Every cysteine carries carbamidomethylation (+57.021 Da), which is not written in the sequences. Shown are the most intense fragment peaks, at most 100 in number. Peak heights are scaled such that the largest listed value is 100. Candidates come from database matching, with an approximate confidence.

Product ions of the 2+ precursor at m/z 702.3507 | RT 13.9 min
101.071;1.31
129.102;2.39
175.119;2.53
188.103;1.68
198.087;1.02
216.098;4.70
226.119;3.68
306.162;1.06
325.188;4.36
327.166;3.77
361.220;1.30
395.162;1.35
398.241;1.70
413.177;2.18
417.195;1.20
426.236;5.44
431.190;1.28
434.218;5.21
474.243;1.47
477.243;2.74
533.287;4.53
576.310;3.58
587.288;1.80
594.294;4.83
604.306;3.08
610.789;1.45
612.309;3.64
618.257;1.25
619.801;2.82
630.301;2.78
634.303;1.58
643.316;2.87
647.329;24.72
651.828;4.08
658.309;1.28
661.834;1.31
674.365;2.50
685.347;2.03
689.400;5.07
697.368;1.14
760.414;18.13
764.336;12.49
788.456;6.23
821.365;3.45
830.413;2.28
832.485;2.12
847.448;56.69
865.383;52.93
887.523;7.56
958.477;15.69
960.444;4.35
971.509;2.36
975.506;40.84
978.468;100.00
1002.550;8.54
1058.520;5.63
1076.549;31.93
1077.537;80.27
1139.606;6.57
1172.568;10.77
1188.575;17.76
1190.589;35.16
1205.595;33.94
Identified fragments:
175.119: y1
361.220: y3
604.306: y5
764.336: y6
865.383: y7
978.468: y8
1077.537: y9
1205.595: y10
651.828: y11^2+
327.166: b3
426.236: b4
1188.575: y10-NH3
594.294: y10-H2O^2+
643.316: y11-NH3^2+
398.241: a4
226.119: int(PQ)
325.188: int(PQV)
101.071: immonium Q
First choice: TPQVITCNEVSR
Probability correct: 99%
Molecular formula: C57H98N18O21S | Monoisotopic mass: 1402.6875 Da | Precursor mass error: -0.4 ppm | Bonds covered: 9 of 11 | Source protein: Kinesin-like protein (PPAR00522_LOCUS15796, A0A7S0V742) | Residues: 36-47 | Stretches of unproven order: N8-E9, V10-S11

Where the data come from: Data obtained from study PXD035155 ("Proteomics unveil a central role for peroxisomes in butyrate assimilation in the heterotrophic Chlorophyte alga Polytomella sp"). In terms of species, the sample is from Polytomella sp. SAG 198.80. The sample: strain: SAG 198.80; material: cells; medium: HAP medium with acetate (1 gC/L); time: exponential growth phase. The protease used was trypsin. Mass spectrometer: Q Exactive HF.